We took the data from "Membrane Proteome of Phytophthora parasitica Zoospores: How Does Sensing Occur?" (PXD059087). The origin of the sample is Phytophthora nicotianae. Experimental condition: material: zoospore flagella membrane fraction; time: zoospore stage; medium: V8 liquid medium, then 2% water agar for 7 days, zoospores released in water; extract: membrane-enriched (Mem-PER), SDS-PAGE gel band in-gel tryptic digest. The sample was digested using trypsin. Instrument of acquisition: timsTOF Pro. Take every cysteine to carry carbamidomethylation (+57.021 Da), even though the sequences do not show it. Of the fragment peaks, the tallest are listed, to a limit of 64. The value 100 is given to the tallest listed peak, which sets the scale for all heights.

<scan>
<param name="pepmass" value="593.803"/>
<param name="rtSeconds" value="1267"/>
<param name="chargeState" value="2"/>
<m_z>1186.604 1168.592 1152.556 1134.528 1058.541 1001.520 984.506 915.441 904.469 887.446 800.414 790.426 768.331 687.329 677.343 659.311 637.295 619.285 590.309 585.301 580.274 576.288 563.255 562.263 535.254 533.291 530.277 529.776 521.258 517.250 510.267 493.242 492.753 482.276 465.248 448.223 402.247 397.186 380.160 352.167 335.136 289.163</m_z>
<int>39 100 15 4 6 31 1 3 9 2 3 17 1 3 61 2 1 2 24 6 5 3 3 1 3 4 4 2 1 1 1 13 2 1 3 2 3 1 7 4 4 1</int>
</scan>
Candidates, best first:
#1 QGPNLSGMINR, probability 99%
Formula: C48H83N17O16S
Monoisotopic mass: 1185.5924 Da
Matched intensity: 59%
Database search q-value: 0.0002
Taxon: Phytophthora nicotianae
Order not shown by the fragments: N10-R11
Assignments: y2 = 289.16, b4-NH3 = 380.16, b4 = 397.19, y3 = 402.25, a5 = 482.28, y9-NH3²⁺ = 492.75, b5-NH3 = 493.24, b5 = 510.27, y10-NH3²⁺ = 521.26, y10²⁺ = 529.78, y4 = 533.29, b6-NH3 = 580.27, y5 = 590.31, b7-NH3 = 637.30, y6 = 677.34, b8-NH3 = 768.33, y7 = 790.43, y8-NH3 = 887.45, y8 = 904.47, y9-NH3 = 984.51, y9 = 1001.52, y10 = 1058.54, parent = 1186.60